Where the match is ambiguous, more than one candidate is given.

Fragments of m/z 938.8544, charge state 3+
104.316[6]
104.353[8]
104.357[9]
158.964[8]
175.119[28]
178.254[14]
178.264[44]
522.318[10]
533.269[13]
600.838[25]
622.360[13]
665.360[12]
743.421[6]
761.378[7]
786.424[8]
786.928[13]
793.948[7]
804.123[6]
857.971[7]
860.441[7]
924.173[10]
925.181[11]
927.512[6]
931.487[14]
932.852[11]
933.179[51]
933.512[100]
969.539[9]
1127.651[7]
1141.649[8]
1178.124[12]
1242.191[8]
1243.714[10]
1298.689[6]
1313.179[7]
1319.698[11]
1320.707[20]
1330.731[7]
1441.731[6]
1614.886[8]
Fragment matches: {"175.12": "y1+", "522.32": "b6++", "533.27": "y4+", "600.84": "y10++", "622.36": "b8++", "665.36": "y11++", "743.42": "b10++", "761.38": "y6+", "786.42": "y13++", "786.93": "y13++ M+1", "860.44": "y7+", "931.49": "y8+", "932.85": "prec-H2O+++", "933.18": "prec-NH3+++", "933.51": "prec-NH3+++ M+1", "969.54": "b14-NH3++", "1141.65": "b17++", "1243.71": "b8+", "1320.71": "b20++", "1441.73": "y12-NH3+", "1614.89": "b11+"}
Sequence: (+304.21)-RNNLLQAELEELRAVVEQTER
Confidence: 90%
Chemical formula: C113[13C]7H205N35[15N]2O40; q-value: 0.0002

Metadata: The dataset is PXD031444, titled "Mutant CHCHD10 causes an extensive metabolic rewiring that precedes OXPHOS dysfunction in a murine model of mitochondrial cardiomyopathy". Taxonomy: Mus musculus. The sample: material: heart. Proteins were cut into peptides with trypsin. Instrument: Orbitrap Fusion Lumos; fragmentation: HCD.